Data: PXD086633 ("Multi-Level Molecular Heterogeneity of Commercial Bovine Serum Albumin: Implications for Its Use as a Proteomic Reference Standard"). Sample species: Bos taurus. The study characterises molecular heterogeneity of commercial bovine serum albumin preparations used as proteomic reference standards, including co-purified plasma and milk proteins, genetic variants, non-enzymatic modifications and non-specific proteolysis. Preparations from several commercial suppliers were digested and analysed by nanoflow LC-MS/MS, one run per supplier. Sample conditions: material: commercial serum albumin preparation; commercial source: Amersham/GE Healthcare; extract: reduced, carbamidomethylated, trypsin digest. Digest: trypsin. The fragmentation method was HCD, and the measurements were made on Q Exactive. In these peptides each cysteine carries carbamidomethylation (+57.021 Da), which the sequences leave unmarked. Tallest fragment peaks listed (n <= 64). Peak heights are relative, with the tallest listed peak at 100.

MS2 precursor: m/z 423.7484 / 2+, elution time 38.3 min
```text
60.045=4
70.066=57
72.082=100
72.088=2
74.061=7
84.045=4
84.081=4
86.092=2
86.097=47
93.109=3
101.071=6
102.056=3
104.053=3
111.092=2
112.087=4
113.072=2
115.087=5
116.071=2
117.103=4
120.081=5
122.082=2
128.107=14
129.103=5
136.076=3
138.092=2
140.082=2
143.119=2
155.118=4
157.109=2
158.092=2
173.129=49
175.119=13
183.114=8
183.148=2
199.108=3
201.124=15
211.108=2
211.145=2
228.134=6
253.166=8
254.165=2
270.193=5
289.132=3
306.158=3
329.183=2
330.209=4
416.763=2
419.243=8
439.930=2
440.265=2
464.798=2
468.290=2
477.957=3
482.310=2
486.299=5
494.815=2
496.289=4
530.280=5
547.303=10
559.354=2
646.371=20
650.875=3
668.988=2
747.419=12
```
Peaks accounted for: imm. V = 72.082; imm. T = 74.061; imm. Q-17 = 84.045; imm. L/I = 86.097; imm. Q = 101.071; imm. M = 104.053; imm. R-17 = 112.087; y(1)-18 = 157.109; y(1)-17 = 158.092; a(2) = 173.129; y(1) = 175.119; b(2)-18 = 183.114; b(2) = 201.124; internal VQ = 228.134; y(2)-17 = 289.132; y(2) = 306.158; internal TVQ = 329.183; y(3) = 419.243; y(4)-17 = 530.280; y(4) = 547.303; y(5) = 646.371; y(6) = 747.419
Top candidate: VTVQLMR (confident, 99%)
Mods: none
Formula: C36H67N11O10S
Precursor mass error: +3.5 ppm
Intensity explained: 63%
Bonds covered: 6 of 6
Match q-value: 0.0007
Source protein: Protein HP-20 homolog (Q2KIT0)
Position in protein: 127-133
Species: Bos taurus
Measured neutral mass: 845.482 Da